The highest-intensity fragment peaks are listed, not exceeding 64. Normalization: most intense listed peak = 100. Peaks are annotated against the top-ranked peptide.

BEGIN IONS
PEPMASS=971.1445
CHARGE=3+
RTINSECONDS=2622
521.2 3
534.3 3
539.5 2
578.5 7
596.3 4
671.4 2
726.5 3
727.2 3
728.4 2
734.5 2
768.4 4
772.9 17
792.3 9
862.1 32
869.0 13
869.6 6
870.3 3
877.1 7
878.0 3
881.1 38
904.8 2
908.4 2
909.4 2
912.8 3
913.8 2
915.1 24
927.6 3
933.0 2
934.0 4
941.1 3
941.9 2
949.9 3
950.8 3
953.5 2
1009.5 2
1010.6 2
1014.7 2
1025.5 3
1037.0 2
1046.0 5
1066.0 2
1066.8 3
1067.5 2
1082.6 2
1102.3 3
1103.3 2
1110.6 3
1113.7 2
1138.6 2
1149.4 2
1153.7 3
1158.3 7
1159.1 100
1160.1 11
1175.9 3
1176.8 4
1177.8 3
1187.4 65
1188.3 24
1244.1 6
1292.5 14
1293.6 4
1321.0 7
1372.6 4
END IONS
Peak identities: none made
Interpretation: unassigned

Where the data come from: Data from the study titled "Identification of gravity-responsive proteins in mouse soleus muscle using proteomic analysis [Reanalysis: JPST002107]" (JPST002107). The sample was taken from Mus musculus. Proteomic study of mouse soleus muscle under altered gravity (spaceflight, hypergravity and hindlimb unloading) to find gravity-responsive proteins linked to muscle and bone loss. Muscles from male C57BL/6J mice were analysed against matched controls, and soluble and insoluble protein fractions appear to have been measured separately. Sample details: strain: C57BL/6J; material: soleus muscle; treatment: hypergravity. The peptides come from proteins digested with trypsin. MS/MS acquired on LTQ Orbitrap Elite. Fragment masses are of low resolution, good to about 0.5 m/z.